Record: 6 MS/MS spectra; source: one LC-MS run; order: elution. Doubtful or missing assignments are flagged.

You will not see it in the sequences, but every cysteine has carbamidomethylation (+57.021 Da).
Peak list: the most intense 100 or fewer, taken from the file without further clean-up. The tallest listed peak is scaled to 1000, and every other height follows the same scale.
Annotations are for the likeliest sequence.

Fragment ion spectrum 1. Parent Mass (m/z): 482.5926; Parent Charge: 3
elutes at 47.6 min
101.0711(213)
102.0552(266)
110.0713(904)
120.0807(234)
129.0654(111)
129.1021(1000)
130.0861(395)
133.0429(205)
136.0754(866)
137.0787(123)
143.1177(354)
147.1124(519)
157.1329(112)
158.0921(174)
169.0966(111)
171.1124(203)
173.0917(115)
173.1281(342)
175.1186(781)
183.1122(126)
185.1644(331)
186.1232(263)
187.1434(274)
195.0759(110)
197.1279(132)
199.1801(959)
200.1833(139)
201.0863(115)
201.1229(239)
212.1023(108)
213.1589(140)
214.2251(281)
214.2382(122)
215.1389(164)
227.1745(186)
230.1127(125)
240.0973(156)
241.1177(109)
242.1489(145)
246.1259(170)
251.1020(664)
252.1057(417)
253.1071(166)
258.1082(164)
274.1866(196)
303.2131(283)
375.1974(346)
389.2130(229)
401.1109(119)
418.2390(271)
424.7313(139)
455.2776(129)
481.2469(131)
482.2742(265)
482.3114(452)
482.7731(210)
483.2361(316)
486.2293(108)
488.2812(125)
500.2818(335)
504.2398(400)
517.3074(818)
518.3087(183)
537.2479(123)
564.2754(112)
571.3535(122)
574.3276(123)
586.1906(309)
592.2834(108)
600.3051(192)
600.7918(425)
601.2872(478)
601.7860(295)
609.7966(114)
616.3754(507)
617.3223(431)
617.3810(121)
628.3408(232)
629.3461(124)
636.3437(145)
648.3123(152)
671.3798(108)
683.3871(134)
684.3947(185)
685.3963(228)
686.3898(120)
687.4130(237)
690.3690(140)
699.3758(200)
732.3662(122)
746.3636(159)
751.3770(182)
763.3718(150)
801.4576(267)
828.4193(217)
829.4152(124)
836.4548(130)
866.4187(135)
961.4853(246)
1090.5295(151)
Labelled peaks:
- 147.1124: y1
- 303.2131: y2
- 418.2390: y3
- 517.3074: y4
- 616.3754: y5
- 687.4130: y6
- 801.4576: y7
- 961.4853: y8
- 1090.5295: y9
- 609.7966: y10(2+)
- 227.1745: b2
- 129.1021: y1-H2O
- 130.0861: y1-NH3
- 500.2818: y4-NH3
- 600.7918: y10-H2O(2+)
- 601.2872: y10-NH3(2+)
- 199.1801: a2
- 101.0711: immonium Q
- 102.0552: immonium E
- 133.0429: immonium C(cam)
- 200.1833: a2 iso1
- 518.3087: y4 iso1
- 601.7860: y10-NH3(2+) iso1
- 617.3810: y5 iso1
Ranked matches:
1) IIQECNAVVDRK selected as M+1: 99%

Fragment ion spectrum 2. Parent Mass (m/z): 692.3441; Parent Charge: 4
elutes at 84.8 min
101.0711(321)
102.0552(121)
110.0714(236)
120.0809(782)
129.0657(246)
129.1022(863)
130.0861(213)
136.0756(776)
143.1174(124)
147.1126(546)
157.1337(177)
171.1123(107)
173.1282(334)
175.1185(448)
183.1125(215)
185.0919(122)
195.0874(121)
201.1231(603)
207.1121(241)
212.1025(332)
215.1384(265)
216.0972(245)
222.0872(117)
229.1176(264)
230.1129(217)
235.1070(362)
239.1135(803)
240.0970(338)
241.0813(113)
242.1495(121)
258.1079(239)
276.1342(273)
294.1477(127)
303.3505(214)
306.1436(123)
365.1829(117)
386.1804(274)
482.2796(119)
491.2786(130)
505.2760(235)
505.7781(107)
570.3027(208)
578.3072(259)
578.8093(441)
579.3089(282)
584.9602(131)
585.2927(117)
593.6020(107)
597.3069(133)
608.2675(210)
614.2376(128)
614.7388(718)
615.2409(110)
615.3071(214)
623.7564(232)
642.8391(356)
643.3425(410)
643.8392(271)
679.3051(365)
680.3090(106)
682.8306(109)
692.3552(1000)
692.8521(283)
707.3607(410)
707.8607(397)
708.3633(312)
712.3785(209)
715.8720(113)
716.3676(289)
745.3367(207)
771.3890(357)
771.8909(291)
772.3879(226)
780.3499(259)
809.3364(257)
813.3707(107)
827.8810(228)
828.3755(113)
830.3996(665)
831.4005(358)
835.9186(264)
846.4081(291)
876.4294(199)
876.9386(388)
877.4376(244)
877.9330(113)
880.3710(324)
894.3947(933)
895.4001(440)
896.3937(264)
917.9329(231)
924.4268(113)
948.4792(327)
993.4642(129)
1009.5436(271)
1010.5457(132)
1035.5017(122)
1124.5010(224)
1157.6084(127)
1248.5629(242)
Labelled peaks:
- 147.1126: y1
- 294.1477: y2
- 365.1829: y3
- 608.2675: y5
- 679.3051: y6
- 780.3499: y7
- 894.3947: y8
- 239.1135: b2
- 386.1804: b3
- 712.3785: b6
- 1009.5436: b9
- 505.2760: b9(2+)
- 578.8093: b10(2+)
- 642.8391: b11(2+)
- 707.3607: b12(2+)
- 771.3890: b13(2+)
- 129.1022: y1-H2O
- 130.0861: y1-NH3
- 615.3071: y6-CH4SO
- 830.3996: y8-CH4SO
- 570.3027: b10-NH3(2+)
- 643.3425: int PTPSIF
- 101.0711: immonium Q
- 102.0552: immonium E
- 110.0714: immonium H
- 120.0809: immonium F
- 505.7781: b9(2+) iso1
- 579.3089: b10(2+) iso1
- 680.3090: y6 iso1
- 707.8607: b12(2+) iso1
- 708.3633: b12(2+) iso2
- 771.8909: b13(2+) iso1
- 772.3879: b13(2+) iso2
- 831.4005: y8-CH4SO iso1
- 895.4001: y8 iso1
- 1010.5457: b9 iso1
Ranked matches:
1) THFKPTPSIFQEQNTINTANEAM(ox)K selected as M+3: 99%

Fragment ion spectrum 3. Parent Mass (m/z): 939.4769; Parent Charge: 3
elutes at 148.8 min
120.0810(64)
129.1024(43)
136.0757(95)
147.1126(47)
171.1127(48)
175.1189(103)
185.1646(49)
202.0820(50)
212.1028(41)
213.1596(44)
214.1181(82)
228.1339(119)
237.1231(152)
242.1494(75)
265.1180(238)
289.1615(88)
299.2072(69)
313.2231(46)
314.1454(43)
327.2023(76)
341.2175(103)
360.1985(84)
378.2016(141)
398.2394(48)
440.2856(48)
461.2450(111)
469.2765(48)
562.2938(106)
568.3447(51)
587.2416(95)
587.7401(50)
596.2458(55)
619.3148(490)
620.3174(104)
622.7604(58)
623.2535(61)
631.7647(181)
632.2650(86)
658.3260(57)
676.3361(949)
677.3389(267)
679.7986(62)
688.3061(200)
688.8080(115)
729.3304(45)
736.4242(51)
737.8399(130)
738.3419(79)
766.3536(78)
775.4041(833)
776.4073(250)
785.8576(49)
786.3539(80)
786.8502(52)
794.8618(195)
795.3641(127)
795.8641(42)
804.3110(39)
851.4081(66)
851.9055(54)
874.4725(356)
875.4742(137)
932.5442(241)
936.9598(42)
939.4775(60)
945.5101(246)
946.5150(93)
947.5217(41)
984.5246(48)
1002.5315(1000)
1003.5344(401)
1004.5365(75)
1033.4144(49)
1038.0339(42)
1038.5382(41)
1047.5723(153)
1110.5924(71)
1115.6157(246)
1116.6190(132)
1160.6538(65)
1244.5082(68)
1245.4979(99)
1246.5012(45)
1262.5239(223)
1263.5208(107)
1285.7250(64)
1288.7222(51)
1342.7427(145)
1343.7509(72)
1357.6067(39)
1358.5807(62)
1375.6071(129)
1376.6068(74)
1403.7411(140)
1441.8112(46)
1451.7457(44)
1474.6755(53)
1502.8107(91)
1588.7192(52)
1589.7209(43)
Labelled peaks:
- 175.1189: y1
- 289.1615: y2
- 360.1985: y3
- 461.2450: y4
- 562.2938: y5
- 619.3148: y6
- 676.3361: y7
- 775.4041: y8
- 874.4725: y9
- 945.5101: y10
- 1002.5315: y11
- 1115.6157: y12
- 1285.7250: y14
- 1342.7427: y15
- 658.3260: y7-H2O
- 984.5246: y11-H2O
- 1244.5082: b13-NH3
- 171.1127: int AV
- 185.1646: int VI-CO
- 213.1596: int VI
- 214.1181: int VGG
- 228.1339: int IGG
- 242.1494: int AAV
- 327.2023: int VIGG
- 341.2175: int AVIG
- 620.3174: y6 iso1
- 677.3389: y7 iso1
- 776.4073: y8 iso1
- 875.4742: y9 iso1
- 946.5150: y10 iso1
- 947.5217: y10 iso2
- 1003.5344: y11 iso1
- 1004.5365: y11 iso2
- 1116.6190: y12 iso1
- 1343.7509: y15 iso1
Ranked matches:
1) NADGTTNN(deam)TQTAAVIGGLLGAVVGGTTANR selected as M+1: 40%
2) NADGTTN(deam)NTQTAAVIGGLLGAVVGGTTANR selected as M+1: 30%
3) NADGTTNNTQ(deam)TAAVIGGLLGAVVGGTTANR selected as M+1: 10%
4) N(deam)ADGTTNNTQTAAVIGGLLGAVVGGTTANR selected as M+1: 10%

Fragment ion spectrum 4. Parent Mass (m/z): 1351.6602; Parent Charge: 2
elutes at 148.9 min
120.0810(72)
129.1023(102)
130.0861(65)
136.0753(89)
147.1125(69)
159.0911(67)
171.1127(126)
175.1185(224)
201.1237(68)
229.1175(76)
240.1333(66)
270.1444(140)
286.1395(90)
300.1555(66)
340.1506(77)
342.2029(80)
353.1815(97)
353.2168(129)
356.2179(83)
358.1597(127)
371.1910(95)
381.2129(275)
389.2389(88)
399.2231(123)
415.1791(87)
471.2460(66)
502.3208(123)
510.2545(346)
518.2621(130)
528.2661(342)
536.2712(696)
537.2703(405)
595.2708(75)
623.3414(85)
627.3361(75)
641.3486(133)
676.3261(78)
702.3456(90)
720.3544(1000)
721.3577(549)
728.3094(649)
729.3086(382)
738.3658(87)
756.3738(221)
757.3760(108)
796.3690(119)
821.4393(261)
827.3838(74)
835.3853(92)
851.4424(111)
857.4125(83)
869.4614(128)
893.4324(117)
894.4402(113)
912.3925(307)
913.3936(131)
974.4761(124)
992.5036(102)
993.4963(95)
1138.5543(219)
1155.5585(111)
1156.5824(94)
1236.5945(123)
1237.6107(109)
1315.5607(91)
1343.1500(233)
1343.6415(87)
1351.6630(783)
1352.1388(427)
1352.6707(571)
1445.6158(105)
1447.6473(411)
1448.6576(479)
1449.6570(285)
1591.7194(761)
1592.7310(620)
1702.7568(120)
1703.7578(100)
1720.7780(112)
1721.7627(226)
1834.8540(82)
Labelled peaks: no assignments
Ranked matches: none found

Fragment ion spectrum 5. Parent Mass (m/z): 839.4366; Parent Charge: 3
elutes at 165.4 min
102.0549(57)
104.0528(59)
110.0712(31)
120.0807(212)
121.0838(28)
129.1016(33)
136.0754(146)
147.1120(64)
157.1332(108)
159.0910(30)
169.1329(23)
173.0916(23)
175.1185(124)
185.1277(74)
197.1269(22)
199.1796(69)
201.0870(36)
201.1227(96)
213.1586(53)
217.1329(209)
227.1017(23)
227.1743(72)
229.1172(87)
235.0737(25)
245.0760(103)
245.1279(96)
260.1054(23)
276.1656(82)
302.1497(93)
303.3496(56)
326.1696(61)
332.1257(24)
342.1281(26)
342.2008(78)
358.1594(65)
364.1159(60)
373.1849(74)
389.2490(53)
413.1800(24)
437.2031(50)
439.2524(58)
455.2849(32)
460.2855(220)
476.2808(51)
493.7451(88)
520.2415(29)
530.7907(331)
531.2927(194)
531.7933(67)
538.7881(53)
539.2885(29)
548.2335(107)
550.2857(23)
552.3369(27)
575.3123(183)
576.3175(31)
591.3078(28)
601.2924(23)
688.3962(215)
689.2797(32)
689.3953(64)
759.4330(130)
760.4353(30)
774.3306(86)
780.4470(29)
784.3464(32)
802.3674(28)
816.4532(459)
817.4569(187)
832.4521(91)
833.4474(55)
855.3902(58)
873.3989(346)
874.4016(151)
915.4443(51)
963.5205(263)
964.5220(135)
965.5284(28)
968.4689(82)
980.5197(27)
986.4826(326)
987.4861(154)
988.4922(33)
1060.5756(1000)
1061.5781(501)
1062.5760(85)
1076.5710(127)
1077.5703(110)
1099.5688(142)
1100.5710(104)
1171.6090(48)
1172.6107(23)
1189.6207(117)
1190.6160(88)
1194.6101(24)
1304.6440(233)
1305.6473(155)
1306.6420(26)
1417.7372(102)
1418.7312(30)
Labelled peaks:
- 175.1185: y1
- 276.1656: y2
- 389.2490: y3
- 460.2855: y4
- 575.3123: y5
- 688.3962: y6
- 759.4330: y7
- 816.4532: y8
- 963.5205: y9
- 1060.5756: y10
- 530.7907: y10(2+)
- 1189.6207: y11
- 1304.6440: y12
- 1417.7372: y13
- 185.1277: b2
- 548.2335: b5
- 774.3306: b7
- 873.3989: b8
- 986.4826: b9
- 1099.5688: b10
- 1171.6090: y11-H2O
- 855.3902: b8-H2O
- 968.4689: b9-H2O
- 157.1332: a2
- 520.2415: a5
- 199.1796: int LL-CO
- 201.1227: int EV-CO
- 213.1586: int VL
- 217.1329: int PF-CO
- 227.1017: int EP
- 227.1743: int LL
- 229.1172: int EV
- 235.0737: int AM(diox)
- 245.0760: int DE
- 245.1279: int PF
- 302.1497: int PFG
- 326.1696: int PEV
- 342.1281: int DEP
- 342.2008: int EVL
- 358.1594: int LDE
- 364.1159: int AM(diox)E
- 373.1849: int PFGA
- 439.2524: int PEVL
- 455.2849: int EVLL
- 552.3369: int PEVLL
- 601.2924: int PFGALD
- 102.0549: immonium E
- 104.0528: immonium M
- 120.0807: immonium F
- 121.0838: immonium F iso1
- 531.2927: y10(2+) iso1
- 531.7933: y10(2+) iso2
- 576.3175: y5 iso1
- 689.3953: y6 iso1
- 760.4353: y7 iso1
- 817.4569: y8 iso1
- 874.4016: b8 iso1
- 964.5220: y9 iso1
- 965.5284: y9 iso2
- 987.4861: b9 iso1
- 988.4922: b9 iso2
- 1061.5781: y10 iso1
- 1062.5760: y10 iso2
- 1100.5710: b10 iso1
- 1172.6107: y11-H2O iso1
- 1190.6160: y11 iso1
- 1305.6473: y12 iso1
- 1306.6420: y12 iso2
- 1418.7312: y13 iso1
Ranked matches:
1) ALAM(diox)EPEVLLLDEPFGALDALTR: 85%
2) other: 15%

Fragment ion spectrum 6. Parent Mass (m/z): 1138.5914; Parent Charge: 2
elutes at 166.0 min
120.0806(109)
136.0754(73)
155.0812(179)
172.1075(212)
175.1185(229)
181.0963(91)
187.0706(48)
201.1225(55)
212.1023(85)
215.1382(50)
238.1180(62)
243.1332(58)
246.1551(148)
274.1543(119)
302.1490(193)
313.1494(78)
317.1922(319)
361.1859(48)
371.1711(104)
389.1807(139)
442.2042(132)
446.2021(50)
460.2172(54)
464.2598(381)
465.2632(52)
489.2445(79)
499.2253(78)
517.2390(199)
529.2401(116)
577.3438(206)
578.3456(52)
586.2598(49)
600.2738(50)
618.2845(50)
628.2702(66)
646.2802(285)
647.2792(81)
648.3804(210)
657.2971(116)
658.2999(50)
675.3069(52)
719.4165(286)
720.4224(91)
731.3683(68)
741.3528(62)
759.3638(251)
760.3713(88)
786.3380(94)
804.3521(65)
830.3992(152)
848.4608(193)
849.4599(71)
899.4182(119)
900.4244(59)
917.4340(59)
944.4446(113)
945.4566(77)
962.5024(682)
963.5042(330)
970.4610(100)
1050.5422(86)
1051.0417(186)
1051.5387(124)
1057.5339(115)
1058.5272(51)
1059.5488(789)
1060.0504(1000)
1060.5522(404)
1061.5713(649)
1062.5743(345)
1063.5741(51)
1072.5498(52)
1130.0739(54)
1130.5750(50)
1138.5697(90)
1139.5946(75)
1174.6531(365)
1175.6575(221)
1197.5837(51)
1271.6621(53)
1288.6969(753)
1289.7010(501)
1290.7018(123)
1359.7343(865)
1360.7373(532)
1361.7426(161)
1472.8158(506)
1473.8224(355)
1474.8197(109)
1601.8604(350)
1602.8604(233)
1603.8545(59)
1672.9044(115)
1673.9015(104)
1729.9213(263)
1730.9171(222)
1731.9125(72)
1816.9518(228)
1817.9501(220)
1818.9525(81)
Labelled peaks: no assignments
Ranked matches: unknown

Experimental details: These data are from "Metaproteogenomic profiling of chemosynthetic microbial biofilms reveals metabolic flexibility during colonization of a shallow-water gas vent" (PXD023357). Sample details: organism: microbial mat metagenome (Epsilon- and Gammaproteobacteria); material: filamentous microbial biofilm; setting: shallow-water marine gas vent, about 3 m depth; extract: total protein, Laemmli buffer and urea, in-gel trypsin digest; method: label-free nanoLC-MS/MS, C18, Q Exactive HF, data-dependent acquisition. Protease used: trypsin.